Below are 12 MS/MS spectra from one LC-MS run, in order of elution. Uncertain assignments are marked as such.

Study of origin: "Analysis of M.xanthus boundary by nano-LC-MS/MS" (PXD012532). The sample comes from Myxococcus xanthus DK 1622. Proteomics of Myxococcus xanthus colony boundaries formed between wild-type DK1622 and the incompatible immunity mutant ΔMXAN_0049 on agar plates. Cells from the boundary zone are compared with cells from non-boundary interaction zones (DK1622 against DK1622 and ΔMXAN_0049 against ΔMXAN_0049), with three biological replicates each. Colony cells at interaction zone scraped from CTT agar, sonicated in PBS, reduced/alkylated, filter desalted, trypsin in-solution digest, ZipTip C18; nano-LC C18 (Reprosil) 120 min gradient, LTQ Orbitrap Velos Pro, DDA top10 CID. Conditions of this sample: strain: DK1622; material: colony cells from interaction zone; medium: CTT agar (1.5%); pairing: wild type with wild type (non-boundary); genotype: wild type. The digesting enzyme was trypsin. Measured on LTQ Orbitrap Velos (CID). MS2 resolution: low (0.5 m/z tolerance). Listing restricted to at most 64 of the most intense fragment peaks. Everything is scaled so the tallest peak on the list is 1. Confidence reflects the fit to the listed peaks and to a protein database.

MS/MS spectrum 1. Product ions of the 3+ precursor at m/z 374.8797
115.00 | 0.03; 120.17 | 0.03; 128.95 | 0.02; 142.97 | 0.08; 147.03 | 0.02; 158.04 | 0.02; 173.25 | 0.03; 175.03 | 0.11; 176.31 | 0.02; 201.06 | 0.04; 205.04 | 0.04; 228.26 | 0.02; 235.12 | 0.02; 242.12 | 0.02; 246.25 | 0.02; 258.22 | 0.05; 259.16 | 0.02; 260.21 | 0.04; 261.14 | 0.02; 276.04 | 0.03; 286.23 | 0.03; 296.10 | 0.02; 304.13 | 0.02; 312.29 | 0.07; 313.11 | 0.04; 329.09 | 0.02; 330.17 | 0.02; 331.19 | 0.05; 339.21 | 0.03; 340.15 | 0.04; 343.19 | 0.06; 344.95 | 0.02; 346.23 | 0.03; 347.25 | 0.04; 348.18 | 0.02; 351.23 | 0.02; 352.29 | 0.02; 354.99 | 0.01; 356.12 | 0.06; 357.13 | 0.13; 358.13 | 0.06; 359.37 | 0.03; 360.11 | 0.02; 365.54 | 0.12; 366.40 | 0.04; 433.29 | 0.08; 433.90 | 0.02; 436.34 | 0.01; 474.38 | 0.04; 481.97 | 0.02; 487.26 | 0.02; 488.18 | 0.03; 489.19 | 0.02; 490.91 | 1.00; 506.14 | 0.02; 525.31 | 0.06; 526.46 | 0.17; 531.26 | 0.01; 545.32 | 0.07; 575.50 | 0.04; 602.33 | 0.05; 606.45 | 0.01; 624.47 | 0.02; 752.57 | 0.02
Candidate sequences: {"AADIGAVGHLAK": "99%"}
Theoretical neutral mass: 1121.6193 Da; Error: -1.8 ppm; Cleavages seen: 7 of 11; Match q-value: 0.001
Fragment assignments:
- y10^2, 490.91
- y11^2, 526.46
- y9^2, 433.29
- b2, 142.97
- y5, 525.31
- b3, 258.22
- y3, 331.19
- a2, 115.00
- y6, 624.47
- y1, 147.03

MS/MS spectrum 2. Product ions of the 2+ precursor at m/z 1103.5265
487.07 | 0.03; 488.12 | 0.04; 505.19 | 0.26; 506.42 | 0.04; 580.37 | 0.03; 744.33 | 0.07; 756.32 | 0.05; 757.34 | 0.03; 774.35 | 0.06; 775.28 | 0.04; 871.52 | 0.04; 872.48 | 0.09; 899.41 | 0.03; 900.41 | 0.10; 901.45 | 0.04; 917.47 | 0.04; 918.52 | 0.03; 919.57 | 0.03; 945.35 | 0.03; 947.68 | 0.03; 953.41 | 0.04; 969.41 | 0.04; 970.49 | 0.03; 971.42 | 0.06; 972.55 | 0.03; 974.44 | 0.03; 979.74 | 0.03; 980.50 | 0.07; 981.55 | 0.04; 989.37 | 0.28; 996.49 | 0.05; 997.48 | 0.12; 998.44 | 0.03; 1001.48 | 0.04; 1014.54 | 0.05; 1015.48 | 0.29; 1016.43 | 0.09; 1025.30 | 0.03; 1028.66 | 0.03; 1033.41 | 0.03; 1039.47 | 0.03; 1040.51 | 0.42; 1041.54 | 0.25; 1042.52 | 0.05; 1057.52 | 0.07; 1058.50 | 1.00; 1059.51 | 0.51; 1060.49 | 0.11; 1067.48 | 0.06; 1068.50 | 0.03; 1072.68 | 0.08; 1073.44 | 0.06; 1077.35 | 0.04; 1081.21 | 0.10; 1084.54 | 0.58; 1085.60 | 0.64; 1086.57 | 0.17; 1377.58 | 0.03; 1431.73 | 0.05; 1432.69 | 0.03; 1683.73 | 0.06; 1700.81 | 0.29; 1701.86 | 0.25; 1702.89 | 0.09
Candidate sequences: {"VESFPHNSTIYRPGDNTDR as its M+1 isotope": "85%"}
Theoretical neutral mass: 2204.0247 Da; Cleavages seen: 3 of 18; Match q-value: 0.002
Fragment assignments:
- a10, 1084.54
- b15, 1700.81
- y17^2, 989.37
- y4, 505.19
- b15+i, 1701.86
- y7, 774.35
- a9, 971.42
- b15-NH3, 1683.73
- b12, 1431.73
- y7-H2O, 756.32
- y4-NH3, 488.12
- y7+i, 775.28
- y12-NH3, 1377.58
- b12+i, 1432.69

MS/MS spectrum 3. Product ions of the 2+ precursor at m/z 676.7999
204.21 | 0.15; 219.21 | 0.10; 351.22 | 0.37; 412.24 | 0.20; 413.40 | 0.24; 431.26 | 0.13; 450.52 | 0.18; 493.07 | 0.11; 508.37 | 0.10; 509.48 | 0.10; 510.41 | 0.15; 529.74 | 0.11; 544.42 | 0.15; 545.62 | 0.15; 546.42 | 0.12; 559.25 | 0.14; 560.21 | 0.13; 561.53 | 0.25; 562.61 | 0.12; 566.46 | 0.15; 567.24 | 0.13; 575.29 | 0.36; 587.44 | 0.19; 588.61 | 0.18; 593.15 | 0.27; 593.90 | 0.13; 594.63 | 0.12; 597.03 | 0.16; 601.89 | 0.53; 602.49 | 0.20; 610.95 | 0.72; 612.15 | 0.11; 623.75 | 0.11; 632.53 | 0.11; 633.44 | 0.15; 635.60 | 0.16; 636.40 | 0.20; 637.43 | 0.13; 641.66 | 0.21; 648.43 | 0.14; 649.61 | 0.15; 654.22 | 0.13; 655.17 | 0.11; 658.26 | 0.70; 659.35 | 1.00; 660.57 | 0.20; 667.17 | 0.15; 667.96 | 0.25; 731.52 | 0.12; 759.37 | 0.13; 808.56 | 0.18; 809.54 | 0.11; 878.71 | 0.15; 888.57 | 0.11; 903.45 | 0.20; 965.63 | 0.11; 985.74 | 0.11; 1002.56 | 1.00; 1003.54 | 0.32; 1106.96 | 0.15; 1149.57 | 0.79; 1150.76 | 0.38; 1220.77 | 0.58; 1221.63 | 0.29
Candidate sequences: {"SGSNEFHGSVFAN": "99%"}
Theoretical neutral mass: 1351.5793 Da; Error: +4.4 ppm; Cleavages seen: 8 of 12; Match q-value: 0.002
Fragment assignments:
- b10, 1002.56
- b11, 1149.57
- b12^2, 610.95
- b12, 1220.77
- b11+i, 1150.76
- y3, 351.22
- b11^2, 575.29
- b10+i, 1003.54
- b12+i, 1221.63
- parent-H2O^2, 667.96
- y10^2, 561.53
- b9, 903.45
- y12^2, 633.44
- y2 or a3, 204.21
- b7, 759.37
- y7, 731.52

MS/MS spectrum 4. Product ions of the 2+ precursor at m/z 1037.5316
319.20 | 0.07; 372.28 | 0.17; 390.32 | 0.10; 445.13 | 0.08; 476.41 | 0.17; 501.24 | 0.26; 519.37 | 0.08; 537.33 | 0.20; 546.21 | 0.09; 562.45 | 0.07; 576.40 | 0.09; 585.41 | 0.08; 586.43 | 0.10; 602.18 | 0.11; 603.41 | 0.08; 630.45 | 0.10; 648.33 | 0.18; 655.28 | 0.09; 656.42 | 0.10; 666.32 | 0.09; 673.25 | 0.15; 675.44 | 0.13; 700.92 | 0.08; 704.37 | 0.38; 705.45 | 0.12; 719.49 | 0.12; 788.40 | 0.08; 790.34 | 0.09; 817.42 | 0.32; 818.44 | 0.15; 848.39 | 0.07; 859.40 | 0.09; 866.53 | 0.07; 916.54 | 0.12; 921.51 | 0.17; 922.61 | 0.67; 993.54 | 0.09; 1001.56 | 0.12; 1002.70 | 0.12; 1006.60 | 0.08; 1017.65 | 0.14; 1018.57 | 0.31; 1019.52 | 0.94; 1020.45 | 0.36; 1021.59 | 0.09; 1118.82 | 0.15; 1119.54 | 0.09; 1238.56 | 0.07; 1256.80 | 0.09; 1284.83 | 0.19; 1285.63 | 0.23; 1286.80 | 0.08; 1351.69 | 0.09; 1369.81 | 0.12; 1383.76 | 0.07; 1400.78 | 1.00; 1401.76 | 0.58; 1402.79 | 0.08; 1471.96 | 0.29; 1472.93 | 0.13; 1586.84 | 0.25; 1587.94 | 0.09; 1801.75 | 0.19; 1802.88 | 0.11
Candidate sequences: {"AQSSLDAPNATTVITAEDIR as its M+1 isotope": "99%"}
Theoretical neutral mass: 2072.0386 Da; Cleavages seen: 9 of 19; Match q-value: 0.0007
Fragment assignments:
- y13, 1400.78
- y13+i, 1401.76
- y6, 704.37
- y7, 817.42
- y14, 1471.96
- y15, 1586.84
- y12-H2O, 1285.63
- b7, 673.25
- y10, 1118.82
- y7+i, 818.44
- y9, 1017.65
- y14+i, 1472.93
- b14, 1369.81
- y8, 916.54
- y6+i, 705.45
- y19^2, 1001.56
- b6, 602.18
- b7-NH3, 656.42
- y5-NH3 or y11-H2O^2, 586.43
- y15+i, 1587.94
- b7-H2O, 655.28
- b13, 1256.80
- b14-H2O, 1351.69
- b6-NH3 or y5-H2O, 585.41
- y13^2, 700.92
- b9-H2O, 866.53
- y13-NH3, 1383.76
- b13-H2O, 1238.56

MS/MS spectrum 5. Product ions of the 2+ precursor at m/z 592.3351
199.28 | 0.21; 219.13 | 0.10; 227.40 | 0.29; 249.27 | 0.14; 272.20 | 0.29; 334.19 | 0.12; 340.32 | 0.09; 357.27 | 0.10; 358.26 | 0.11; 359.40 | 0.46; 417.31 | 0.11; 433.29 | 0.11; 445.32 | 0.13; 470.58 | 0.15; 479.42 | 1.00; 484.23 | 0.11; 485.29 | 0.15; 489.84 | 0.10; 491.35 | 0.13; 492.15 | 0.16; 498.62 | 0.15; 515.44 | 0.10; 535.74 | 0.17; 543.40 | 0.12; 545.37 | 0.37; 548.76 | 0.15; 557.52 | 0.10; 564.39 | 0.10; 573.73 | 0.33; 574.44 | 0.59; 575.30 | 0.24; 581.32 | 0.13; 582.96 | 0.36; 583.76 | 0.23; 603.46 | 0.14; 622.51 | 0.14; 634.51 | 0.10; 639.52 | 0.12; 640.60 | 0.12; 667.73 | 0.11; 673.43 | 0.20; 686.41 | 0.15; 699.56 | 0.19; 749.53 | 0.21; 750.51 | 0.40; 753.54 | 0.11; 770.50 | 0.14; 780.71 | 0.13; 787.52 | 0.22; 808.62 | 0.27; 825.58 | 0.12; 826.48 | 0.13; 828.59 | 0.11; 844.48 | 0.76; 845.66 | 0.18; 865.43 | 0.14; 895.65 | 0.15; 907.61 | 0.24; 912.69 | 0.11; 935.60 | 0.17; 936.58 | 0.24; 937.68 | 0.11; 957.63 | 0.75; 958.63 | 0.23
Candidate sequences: {"LLLGNQWSPR": "99%"}
Theoretical neutral mass: 1182.6509 Da; Error: +4.0 ppm; Cleavages seen: 7 of 9; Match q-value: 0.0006
Fragment assignments:
- y8^2, 479.42
- y7, 844.48
- y8, 957.63
- y3, 359.40
- y4, 545.37
- parent-H2O^2, 582.96
- y2, 272.20
- b2, 227.40
- y8+i, 958.63
- y6, 787.52
- a2, 199.28
- y5, 673.43
- y7+i, 845.66
- y6-NH3, 770.50
- b6-NH3, 622.51
- y7-H2O, 826.48
- b6, 639.52
- b7, 825.58
- b8, 912.69
- b3, 340.32

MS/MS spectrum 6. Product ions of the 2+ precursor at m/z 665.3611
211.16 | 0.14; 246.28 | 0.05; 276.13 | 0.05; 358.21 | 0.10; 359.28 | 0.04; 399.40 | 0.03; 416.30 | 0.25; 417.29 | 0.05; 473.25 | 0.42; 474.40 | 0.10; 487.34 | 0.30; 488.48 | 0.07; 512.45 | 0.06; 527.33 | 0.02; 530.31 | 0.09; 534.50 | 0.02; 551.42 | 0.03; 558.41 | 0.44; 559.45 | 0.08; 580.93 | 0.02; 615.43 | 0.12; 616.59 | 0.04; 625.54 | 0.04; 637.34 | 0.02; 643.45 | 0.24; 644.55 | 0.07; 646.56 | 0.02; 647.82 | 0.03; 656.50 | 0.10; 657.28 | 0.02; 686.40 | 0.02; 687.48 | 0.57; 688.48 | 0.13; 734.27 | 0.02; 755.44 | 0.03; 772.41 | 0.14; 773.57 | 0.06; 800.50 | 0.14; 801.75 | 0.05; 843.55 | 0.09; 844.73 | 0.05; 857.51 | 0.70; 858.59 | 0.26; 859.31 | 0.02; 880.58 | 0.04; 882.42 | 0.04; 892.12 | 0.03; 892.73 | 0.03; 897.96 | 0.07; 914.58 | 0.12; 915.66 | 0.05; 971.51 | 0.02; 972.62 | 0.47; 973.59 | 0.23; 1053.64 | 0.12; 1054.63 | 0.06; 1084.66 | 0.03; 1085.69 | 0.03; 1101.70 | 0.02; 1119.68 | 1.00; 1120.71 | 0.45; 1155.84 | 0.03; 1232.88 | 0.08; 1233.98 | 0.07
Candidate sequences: {"PLFDGLEAAGIAR": "99%"}
Theoretical neutral mass: 1328.7089 Da; Error: -0.9 ppm; Cleavages seen: 11 of 12; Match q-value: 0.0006
Fragment assignments:
- y11, 1119.68
- y9, 857.51
- y7, 687.48
- y10, 972.62
- y11+i, 1120.71
- y6, 558.41
- b4, 473.25
- y5, 487.34
- y9+i, 858.59
- y4, 416.30
- b6, 643.45
- y10+i, 973.59
- y8, 800.50
- b7, 772.41
- b2, 211.16
- y7+i, 688.48
- b9, 914.58
- a6, 615.43
- b3, 358.21
- parent-H2O^2, 656.50
- b4+i, 474.40
- b5, 530.31
- b8, 843.55
- y12, 1232.88
- y6+i, 559.45
- b6+i, 644.55
- y12+i, 1233.98
- y5+i, 488.48
- b7+i, 773.57
- b8+i, 844.73
- b9+i, 915.66
- y4+i, 417.29
- y2, 246.28
- y3, 359.28
- b11, 1084.66
- y11-H2O, 1101.70
- b10, 971.51

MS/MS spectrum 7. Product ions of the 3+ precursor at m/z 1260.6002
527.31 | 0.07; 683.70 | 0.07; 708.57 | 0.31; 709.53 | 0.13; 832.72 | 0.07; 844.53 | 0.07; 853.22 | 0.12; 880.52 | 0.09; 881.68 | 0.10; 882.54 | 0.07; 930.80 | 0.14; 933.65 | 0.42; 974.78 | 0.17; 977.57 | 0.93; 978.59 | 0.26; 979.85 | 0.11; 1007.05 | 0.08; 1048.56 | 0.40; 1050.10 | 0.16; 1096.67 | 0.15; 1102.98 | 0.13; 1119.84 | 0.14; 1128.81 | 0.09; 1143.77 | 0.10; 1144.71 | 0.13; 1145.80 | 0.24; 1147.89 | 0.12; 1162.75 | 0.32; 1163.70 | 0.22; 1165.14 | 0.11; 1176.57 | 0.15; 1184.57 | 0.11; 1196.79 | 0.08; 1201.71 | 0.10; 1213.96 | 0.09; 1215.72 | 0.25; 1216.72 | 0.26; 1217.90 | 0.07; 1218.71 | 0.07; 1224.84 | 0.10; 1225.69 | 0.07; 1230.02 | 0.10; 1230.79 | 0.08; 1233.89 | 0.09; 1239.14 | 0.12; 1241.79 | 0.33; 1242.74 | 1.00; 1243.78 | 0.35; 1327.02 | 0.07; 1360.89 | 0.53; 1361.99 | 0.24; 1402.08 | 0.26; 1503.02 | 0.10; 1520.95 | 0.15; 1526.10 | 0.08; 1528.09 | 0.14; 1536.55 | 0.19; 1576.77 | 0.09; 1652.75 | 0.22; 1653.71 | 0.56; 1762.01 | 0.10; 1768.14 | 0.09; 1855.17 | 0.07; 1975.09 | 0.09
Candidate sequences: {"IDVFPGPIIDKETVEN[+0.9840]SYGPSC[+57.0215]PSGAAPATPC[+57.0215]YLR": "20%", "IDVFPGPIIDKETVENSYGPSC[+57.0215]PSGAAPATPC[+57.0215]YLR as its M+1 isotope": "15%"}
Deamidation and a 13C precursor both add about 1 Da.
Fragment assignments for the leading candidate:
- y8, 977.57
- y31^2 or b15, 1653.71
- y13, 1360.89
- y9, 1048.56
- y5, 708.57
- y8+i, 978.59
- b27^2, 1402.08
- y13+i, 1361.99
- y14, 1520.95
- y11, 1176.57
- y28^2 or b30-H2O^2, 1528.09
- y10 or y21-H2O^2, 1119.84
- y5+i, 709.53
- y31^3, 1102.98
- y16^2, 853.22
- y17, 1762.01
- b22-H2O^2, 1201.71
- y17^2, 881.68
- y7, 880.52
- y21^2, 1128.81

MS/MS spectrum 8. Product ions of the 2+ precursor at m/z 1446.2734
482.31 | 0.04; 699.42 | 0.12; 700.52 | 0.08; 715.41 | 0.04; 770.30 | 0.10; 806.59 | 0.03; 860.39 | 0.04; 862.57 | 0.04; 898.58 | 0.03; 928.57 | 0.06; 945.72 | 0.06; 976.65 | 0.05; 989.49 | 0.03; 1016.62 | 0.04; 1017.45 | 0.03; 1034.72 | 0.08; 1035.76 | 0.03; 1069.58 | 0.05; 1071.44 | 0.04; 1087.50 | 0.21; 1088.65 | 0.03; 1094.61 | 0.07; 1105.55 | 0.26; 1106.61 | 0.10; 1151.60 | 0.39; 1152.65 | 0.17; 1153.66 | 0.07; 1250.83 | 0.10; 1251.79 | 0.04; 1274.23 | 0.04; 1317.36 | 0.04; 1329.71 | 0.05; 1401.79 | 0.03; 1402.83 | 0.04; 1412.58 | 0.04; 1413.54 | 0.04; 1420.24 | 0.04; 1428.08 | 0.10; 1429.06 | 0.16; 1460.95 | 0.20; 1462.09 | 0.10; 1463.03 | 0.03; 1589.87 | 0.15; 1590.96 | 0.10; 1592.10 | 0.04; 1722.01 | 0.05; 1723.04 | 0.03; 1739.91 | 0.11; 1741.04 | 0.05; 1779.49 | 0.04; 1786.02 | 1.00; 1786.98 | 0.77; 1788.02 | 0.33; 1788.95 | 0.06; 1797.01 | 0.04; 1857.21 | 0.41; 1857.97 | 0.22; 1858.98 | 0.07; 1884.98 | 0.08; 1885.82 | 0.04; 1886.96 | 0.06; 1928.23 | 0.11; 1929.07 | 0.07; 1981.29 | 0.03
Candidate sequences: {"VEQEASAFTAAPVEPLVGPVQAPLVNTR as its M+1 isotope": "90%"}
Theoretical neutral mass: 2889.5236 Da; Cleavages seen: 13 of 27; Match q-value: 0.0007
Fragment assignments:
- y17, 1786.02
- y17+i, 1786.98
- y18, 1857.21
- y11, 1151.60
- b11, 1105.55
- b11-H2O, 1087.50
- y14, 1460.95
- y11+i, 1152.65
- y15, 1589.87
- y6, 699.42
- b17, 1739.91
- y19, 1928.23
- y7, 770.30
- y15+i, 1590.96
- y14+i, 1462.09
- y12, 1250.83
- b11+i, 1106.61
- b10, 1034.72
- y19+i, 1929.07
- y10, 1094.61
- b17-H2O, 1722.01
- b17+i, 1741.04
- b10-H2O, 1016.62
- b7, 715.41
- y12+i, 1251.79
- b14-H2O, 1412.58
- b8, 862.57
- b18, 1797.01
- b17-H2O+i, 1723.04
- b10+i, 1035.76
- y8, 898.58

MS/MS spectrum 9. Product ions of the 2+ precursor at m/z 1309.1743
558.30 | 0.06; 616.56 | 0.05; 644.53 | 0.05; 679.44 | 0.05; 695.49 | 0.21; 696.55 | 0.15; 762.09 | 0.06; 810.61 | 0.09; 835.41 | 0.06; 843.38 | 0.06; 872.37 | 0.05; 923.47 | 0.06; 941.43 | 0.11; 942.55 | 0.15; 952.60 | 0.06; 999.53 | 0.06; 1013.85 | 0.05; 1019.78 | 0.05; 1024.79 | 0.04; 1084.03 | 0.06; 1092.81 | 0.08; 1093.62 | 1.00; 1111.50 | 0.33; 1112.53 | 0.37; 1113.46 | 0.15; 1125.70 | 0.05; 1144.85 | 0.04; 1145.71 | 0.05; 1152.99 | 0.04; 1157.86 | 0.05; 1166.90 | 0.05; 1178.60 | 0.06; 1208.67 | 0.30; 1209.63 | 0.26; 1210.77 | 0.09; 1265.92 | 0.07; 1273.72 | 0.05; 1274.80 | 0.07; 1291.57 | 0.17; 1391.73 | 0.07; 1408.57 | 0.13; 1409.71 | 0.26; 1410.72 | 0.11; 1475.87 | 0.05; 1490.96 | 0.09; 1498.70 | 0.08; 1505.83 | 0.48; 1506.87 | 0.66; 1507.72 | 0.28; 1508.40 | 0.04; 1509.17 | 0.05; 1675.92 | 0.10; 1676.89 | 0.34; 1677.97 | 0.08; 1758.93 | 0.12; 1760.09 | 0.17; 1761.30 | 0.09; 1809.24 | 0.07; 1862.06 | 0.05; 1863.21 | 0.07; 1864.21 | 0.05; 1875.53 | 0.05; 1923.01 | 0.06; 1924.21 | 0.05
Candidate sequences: {"TAMEPPQ[+0.9840]WGLPSLPTTVDPAAPSPR": "65%"}
Fragment assignments:
- b14, 1506.87
- y15, 1505.83
- b10, 1112.53
- y11, 1111.50
- y12, 1208.67
- b14+i, 1507.72
- b13, 1409.71
- b11, 1209.63
- y7, 695.49
- b10+i, 1113.46
- b8, 942.55
- b13+i, 1410.72
- y17, 1675.92
- b11+i, 1210.77
- y18+i, 1863.21
- b9, 999.53
- b18, 1923.01
- b18+i, 1924.21
- y18, 1862.06
- y22^2, 1157.86

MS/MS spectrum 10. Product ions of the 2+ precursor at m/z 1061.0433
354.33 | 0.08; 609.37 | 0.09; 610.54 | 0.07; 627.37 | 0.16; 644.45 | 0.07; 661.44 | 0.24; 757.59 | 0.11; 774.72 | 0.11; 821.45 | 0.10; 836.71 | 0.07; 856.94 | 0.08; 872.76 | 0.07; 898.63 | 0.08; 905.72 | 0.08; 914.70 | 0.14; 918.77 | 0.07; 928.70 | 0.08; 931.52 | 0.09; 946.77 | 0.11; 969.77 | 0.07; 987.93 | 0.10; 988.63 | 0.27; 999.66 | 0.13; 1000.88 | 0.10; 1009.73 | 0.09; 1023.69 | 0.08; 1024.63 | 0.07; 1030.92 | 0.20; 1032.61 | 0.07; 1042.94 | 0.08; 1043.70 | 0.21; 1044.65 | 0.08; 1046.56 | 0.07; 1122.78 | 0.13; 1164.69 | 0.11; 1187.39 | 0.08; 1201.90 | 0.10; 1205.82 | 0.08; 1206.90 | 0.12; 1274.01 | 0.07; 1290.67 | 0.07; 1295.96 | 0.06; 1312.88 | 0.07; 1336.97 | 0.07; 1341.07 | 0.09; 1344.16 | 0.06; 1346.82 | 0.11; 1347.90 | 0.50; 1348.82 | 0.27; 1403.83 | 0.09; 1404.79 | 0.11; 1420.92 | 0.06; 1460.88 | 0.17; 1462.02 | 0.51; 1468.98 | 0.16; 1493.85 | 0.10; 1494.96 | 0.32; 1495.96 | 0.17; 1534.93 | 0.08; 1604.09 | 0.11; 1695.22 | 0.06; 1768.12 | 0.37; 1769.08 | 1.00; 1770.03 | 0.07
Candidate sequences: {"ANPAPPIGPALGQQGVNIMEF": "35%"}
Fragment assignments:
- y17, 1768.12
- b7, 661.44
- y14, 1460.88
- b16, 1468.98
- y10, 1122.78
- b11, 999.66
- y13, 1403.83
- b4, 354.33
- b7-NH3, 644.45
- b14, 1312.88
- b14-NH3, 1295.96

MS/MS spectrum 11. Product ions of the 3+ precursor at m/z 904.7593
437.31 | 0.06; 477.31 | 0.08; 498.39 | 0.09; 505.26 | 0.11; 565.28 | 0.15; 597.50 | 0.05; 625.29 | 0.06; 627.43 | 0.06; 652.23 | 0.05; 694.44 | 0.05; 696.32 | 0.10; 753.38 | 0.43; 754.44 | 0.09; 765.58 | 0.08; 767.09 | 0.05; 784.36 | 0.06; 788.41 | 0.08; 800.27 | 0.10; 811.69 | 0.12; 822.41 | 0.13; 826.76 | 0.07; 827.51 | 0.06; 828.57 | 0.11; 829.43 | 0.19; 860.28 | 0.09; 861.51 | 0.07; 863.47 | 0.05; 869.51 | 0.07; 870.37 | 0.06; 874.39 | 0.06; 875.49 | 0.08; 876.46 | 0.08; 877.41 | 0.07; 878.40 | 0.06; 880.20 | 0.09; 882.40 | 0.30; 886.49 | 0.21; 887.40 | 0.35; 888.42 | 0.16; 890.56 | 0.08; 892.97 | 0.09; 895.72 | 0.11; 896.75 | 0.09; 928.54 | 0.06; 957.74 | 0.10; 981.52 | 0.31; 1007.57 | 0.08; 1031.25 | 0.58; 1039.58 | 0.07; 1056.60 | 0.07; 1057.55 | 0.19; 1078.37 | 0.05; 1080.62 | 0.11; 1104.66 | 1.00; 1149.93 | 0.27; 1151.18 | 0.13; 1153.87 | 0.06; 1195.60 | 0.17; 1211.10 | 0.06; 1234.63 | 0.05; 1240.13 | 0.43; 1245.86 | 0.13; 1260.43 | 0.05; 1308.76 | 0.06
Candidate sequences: {"AYGGGVFFQ[+0.9840]EGSNYGVAGQGPAVHDAR": "85%", "AYGGGVFFQEGSN[+0.9840]YGVAGQGPAVHDAR": "5%"}
The doubt is over which residue is modified.
Theoretical neutral mass: 2711.2364 Da; Error: +7.2 ppm; Cleavages seen: 14 of 26; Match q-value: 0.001
Fragment assignments for the leading candidate:
- y21^2, 1104.66
- y20^2, 1031.25
- b10, 1057.55
- y8, 822.41
- y17^2, 828.57
- b6, 505.26
- y16^2, 800.27
- y19^2, 957.74
- y18^2, 892.97
- y4, 498.39
- y7, 765.58
- y10, 1007.57
- a6, 477.31
- b10-H2O, 1039.58
- y24^2, 1211.10
- b9, 928.54
- y13, 1234.63
- b7, 652.23
- y11, 1078.37
- y5, 597.50

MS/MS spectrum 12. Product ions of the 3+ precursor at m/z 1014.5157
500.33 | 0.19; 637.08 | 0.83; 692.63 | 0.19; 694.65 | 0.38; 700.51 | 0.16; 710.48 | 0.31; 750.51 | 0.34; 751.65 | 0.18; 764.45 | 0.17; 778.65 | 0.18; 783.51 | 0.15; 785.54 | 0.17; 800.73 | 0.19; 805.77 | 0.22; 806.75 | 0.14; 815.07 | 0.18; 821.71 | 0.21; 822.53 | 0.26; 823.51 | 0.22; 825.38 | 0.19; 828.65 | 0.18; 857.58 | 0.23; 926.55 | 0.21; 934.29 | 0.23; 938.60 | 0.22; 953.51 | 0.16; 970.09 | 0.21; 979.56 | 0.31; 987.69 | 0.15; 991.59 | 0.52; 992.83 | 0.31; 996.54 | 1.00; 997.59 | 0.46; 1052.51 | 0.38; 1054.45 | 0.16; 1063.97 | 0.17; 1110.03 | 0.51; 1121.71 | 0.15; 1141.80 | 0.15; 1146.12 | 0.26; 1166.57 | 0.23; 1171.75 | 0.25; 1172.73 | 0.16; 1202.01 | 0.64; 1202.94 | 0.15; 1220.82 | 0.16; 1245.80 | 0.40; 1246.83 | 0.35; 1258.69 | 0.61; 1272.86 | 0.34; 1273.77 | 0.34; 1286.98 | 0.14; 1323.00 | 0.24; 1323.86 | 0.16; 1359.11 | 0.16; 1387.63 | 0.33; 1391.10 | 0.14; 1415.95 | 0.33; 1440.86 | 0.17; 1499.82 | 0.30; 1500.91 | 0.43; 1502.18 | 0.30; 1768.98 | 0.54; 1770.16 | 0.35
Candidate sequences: {"GPDGAQLALDSQ[+0.9840]LGSGSVDPLAGLAYQHFR": "65%", "GPDGAQLALDSQLGSGSVDPLAGLAYQ[+0.9840]HFR": "5%"}
The doubt is over which residue is modified.
Fragment assignments for the leading candidate:
- y11^2, 637.08
- y23^2, 1202.01
- y24^2, 1258.69
- y8, 991.59
- y21^2, 1110.03
- y12^2, 694.65
- y20^2, 1052.51
- y5, 750.51
- y11, 1272.86
- b8, 710.48
- y25^2, 1323.00
- b20^2, 934.29
- y22^2, 1166.57
- b10, 938.60
- y5+i, 751.65
- b17^2, 778.65